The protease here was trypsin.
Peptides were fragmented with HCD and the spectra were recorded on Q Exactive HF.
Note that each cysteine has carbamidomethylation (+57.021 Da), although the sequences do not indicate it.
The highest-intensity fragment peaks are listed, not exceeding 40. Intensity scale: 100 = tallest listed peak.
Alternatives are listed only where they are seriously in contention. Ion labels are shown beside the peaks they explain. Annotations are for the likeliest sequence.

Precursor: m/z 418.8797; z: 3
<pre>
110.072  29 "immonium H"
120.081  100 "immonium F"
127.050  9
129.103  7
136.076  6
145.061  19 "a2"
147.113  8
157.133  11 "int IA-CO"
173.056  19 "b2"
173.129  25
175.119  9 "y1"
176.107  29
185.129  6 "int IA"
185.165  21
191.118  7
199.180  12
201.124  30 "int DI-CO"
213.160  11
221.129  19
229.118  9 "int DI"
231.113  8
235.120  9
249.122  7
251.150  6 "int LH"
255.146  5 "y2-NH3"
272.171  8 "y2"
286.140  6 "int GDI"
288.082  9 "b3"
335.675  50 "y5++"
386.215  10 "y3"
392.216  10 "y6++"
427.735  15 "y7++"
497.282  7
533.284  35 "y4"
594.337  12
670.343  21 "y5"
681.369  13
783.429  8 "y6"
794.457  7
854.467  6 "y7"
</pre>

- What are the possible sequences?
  {"N(deam)GDIALHFNPR": 0.95}

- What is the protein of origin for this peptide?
  32 kDa beta-galactoside-binding lectin lec-3 (lec-3, Q09581, Caenorhabditis elegans), residues 186 to 196.

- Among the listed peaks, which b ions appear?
  b2 and b3.